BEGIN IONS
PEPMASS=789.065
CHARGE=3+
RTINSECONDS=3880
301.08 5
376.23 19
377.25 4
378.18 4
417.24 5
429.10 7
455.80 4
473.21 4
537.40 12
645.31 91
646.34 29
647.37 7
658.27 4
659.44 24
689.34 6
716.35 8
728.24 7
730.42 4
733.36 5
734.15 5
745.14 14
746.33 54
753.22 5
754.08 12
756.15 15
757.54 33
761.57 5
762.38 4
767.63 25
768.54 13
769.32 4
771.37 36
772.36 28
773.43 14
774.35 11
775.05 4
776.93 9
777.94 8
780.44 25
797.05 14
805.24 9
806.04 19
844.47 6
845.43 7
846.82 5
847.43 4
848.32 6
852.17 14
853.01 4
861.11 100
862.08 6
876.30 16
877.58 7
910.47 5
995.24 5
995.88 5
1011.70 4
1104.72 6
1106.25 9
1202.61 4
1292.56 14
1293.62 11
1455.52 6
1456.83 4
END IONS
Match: (+229.16)-ISTSNGSPGFDYHQPGDK(+229.16) (confidence 90%)
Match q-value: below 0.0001; Protein match: Kalirin (Kalrn, A2CG49); Residues: 2262-2279; Stretches of unproven order: I1-S7, P8-D11, P15-D17
Fragment ions:
- 376.23: y1
- 377.25: y1 iso1
- 455.80: y6^2
- 473.21: y2-18
- 537.40: y7^2
- 645.31: y4
- 646.34: y4 iso1
- 659.44: y9-18^2
- 728.24: b12^2
- 745.14: y11^2
- 771.37: b6-18
- 797.05: b13^2
- 852.17: b14-18^2 or b14-17^2
- 861.11: b14^2
- 876.30: b7
- 910.47: y6
- 1292.56: b11
- 1293.62: b11 iso1
- 1455.52: b12

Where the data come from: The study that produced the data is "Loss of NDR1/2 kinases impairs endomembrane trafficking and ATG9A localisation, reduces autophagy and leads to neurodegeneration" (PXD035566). The sample is from Mus musculus. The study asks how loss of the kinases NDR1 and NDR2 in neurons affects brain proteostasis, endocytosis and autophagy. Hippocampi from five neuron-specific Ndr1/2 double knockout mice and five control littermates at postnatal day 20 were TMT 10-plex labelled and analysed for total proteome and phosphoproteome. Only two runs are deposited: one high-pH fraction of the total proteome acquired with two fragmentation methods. Hippocampus lysis, trypsin digestion, TMT 10-plex labelling, pooling, C18 cleanup, sequential TiO2/Fe-NTA phosphoenrichment (flow-through for total proteome), high-pH reversed-phase fractionation; DDA on Orbitrap Eclipse with HCD MS2 or SPS MS3. The protease used was trypsin. Run on Orbitrap Eclipse, fragmented with CID. Low-resolution MS/MS; allow 0.5 m/z on fragment masses.